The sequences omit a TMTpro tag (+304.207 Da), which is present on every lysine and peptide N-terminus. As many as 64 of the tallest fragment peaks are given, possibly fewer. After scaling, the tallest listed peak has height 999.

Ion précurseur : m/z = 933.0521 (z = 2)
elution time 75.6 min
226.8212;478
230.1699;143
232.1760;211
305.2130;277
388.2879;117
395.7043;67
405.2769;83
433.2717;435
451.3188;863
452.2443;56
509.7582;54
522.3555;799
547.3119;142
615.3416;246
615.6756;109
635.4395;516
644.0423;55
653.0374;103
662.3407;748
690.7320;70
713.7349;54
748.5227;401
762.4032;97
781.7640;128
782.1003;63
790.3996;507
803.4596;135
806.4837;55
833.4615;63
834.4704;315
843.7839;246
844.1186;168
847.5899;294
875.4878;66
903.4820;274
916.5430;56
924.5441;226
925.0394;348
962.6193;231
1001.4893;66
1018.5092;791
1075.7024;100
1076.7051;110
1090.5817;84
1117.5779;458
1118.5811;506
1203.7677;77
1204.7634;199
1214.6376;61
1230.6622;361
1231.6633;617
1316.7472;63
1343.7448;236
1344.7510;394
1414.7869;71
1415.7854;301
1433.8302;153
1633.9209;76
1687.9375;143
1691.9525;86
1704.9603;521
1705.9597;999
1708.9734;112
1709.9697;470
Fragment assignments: y1 (451.3188), y2 (522.3555), y3 (635.4395), y4 (748.5227), y5 (847.5899), y6 (962.6193), y7 (1075.7024), y8 (1203.7677), b1 (433.2717), b2 (547.3119), b3 (662.3407), b4 (790.3996), b5 (903.4820), b6 (1018.5092), b7 (1117.5779), b8 (1230.6622), b9 (1343.7448), b10 (1414.7869), b6-NH3 (1001.4893), a1 (405.2769), a4 (762.4032), a5 (875.4878), precursor-NH3²⁺ (924.5441), cleaved tag (305.2130), precursor-NH3²⁺+i (925.0394), y7+i (1076.7051), b7+i (1118.5811)
Hits:
  QNDQIDVLLAK | 99%
Mods: only the fixed ones; Formula: C70[13C]14H143N17[15N]4O25; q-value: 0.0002; Observed mass: 1864.090 Da; Order not fixed by the main ion series: none

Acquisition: Peptides were produced with trypsin as the protease. Spectra were acquired on Orbitrap Fusion Lumos.